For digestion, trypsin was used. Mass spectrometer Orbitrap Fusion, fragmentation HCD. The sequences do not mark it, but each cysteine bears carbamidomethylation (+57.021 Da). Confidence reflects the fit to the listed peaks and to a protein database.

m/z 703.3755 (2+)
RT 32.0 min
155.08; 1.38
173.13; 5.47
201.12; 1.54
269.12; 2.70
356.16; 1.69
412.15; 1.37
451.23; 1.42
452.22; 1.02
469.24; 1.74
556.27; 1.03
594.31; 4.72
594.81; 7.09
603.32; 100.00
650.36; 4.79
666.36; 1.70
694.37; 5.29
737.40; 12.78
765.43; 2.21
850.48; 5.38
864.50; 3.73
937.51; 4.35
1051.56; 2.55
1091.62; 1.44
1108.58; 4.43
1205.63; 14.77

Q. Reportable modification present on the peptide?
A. No, none to report.

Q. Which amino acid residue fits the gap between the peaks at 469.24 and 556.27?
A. The separation is 87.03, consistent with serine (S) at residue mass 87.03.

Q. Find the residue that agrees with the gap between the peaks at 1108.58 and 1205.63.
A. The distance between the peaks is 97.05, which fits the residue mass of proline (P), 97.05.

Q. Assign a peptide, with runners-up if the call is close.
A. SIPGNSLSGSAFLR
Match probability: 99%
Other candidates: none

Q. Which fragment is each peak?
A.
155.08  int. PG
173.13  a2
201.12  b2
269.12  int. PGN
356.16  int. PGNS
451.23  b5-18
469.24  b5
556.27  b6
594.31  y12-18^2
594.81  y12-17^2
603.32  y12^2
650.36  y6
694.37  prec-18^2
737.40  y7
850.48  y8
937.51  y9
1051.56  y10
1108.58  y11
1205.63  y12
Probably co-isolated: QDAGGIVVFSGTVR/2 at m/z 703.37, with y6 666.36, y7 765.43, y8 864.50, y11 1091.62